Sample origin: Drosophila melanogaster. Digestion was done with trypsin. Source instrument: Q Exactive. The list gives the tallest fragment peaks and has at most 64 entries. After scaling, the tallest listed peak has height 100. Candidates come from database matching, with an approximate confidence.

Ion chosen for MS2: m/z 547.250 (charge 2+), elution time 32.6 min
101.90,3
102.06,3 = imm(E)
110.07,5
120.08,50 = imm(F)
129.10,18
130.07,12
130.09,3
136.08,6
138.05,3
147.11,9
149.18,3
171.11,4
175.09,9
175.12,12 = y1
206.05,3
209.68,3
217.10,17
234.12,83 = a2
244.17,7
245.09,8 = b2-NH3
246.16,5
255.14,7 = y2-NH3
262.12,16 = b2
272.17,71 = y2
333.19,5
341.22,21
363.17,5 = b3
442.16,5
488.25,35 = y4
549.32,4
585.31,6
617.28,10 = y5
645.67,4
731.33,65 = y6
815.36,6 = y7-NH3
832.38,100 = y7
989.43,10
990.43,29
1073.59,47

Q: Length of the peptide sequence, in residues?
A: Length: 9 residues.

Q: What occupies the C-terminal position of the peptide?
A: R = arginine.

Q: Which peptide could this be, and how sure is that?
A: NFTNESEPR
Chance of being right: 0.99

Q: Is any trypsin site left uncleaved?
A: Missed sites: 0.

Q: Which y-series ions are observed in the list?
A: y1, y2, y4, y5, y6 and y7.